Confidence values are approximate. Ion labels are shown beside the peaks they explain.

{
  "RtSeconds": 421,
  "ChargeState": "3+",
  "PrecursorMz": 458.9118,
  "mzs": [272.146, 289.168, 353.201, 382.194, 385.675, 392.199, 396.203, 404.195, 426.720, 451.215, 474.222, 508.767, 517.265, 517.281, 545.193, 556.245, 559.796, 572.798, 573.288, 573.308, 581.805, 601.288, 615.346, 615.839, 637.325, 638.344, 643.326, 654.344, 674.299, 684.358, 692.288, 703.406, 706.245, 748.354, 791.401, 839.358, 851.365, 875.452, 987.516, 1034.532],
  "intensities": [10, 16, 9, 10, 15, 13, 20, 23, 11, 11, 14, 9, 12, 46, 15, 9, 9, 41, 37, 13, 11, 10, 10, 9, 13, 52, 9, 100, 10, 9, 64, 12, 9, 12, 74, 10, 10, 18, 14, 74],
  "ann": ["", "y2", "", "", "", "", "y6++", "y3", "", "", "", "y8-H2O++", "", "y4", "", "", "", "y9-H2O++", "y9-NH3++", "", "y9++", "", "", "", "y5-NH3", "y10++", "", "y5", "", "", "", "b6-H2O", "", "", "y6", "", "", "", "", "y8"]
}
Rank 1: VLQDKHHIDNR
Confidence: 99%
Other candidates: none found
PTMs: none
Molecular formula: C58H95N21O18
Calculated mass: 1373.7164 Da
Mass error: -2.1 ppm
Backbone bonds with an ion: 8 of 10
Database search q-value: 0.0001
Order not shown by the fragments: D4-K5, N10-R11

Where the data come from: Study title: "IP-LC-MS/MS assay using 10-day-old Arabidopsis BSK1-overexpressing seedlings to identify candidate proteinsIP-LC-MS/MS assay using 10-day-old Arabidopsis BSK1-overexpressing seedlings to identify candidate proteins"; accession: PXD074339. Sampled organism(s): Arabidopsis thaliana. The peptides come from proteins digested with trypsin. Instrument: timsTOF Pro; fragmentation: CID.